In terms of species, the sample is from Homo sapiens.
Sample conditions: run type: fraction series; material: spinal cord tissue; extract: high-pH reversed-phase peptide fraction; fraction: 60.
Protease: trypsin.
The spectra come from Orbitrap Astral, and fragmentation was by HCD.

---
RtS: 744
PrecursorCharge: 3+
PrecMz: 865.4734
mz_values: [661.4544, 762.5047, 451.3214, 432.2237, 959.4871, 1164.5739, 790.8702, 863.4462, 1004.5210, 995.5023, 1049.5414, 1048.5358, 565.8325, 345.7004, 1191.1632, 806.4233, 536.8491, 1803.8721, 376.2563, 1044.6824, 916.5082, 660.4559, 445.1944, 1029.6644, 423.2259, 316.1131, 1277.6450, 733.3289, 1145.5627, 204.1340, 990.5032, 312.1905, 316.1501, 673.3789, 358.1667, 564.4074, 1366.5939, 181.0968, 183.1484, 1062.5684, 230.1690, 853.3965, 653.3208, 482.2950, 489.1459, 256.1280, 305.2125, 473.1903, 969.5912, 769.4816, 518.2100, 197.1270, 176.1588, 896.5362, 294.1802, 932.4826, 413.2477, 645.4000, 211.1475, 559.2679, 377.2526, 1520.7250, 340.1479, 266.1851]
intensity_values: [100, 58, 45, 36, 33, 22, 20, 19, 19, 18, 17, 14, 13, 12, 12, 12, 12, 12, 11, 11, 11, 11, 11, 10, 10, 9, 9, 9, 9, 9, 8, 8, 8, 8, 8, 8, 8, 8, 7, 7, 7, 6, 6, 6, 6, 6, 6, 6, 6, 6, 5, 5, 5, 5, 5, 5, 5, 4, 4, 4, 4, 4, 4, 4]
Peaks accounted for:
294.1802 internal-PTL-H2O
305.2125 intact tag
312.1905 internal-PTL
316.1501 internal-LSD
376.2563 b1
445.1944 internal-SDLE
451.3214 y1
473.1903 internal-DLED
564.4074 y2
661.4544 y3
673.3789 b4-H2O
762.5047 y4
806.4233 b5
863.4462 b6
1049.5414 b8
1164.5739 b9
1277.6450 b10
Proposed peptides:
- [+304.2071]-ALSDDGVSDLEDPTLTPLK[+304.2071] | 0.99
Mods: a TMTpro tag on the N-terminus and a TMTpro tag on K19
Formula: C101[13C]14H190N22[15N]4O40
Intensity explained: 44%
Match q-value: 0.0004
Residues whose order the peaks leave open: L2-D5, V7-S8, E11-L15